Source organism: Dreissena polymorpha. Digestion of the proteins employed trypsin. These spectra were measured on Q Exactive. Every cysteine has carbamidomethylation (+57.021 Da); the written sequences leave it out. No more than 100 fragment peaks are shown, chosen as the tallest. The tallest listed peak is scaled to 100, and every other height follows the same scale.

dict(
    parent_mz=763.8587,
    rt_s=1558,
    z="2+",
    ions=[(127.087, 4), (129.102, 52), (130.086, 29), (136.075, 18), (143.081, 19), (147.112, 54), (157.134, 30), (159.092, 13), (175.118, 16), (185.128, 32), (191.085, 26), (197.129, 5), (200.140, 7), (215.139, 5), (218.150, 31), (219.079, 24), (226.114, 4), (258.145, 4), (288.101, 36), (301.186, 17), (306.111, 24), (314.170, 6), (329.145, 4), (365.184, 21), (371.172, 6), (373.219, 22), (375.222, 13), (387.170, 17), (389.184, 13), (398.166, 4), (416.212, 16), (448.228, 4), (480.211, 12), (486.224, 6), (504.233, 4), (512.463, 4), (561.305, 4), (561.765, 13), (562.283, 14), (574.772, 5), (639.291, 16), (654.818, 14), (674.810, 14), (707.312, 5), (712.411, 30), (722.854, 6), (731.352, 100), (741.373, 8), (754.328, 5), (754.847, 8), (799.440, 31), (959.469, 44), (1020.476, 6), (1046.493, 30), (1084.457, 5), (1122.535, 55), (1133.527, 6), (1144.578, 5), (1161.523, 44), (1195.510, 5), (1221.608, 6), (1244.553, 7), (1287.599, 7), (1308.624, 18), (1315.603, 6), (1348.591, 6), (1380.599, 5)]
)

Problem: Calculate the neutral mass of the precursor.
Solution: It is 1525.703 Da, since (m/z − 1.00728) × 2 gives that value.

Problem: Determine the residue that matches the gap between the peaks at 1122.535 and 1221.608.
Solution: The interval measures 99.073 and matches valine (V), residue mass 99.068.

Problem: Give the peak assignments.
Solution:
175.118,y1
373.219,y3
712.411,y6
799.440,y7
959.469,y8
1122.535,y9
561.765,y9++
1221.608,y10
1308.624,y11
654.818,y11++
219.079,b2
306.111,b3
288.101,b3-H2O
387.170,b4-H2O
191.085,a2
754.847,precursor-H2O++
136.075,imm. Y

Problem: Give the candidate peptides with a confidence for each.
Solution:
1) SMSVYCSPNKPTR [99%]
Probable co-eluting peptide: LAEQGERFDDM[Oxidation]AK/2 at m/z 763.35, with y1 147.112, b2 185.128, y2 218.150, b3 314.170, y3 365.184, y4 480.211, b9 1046.493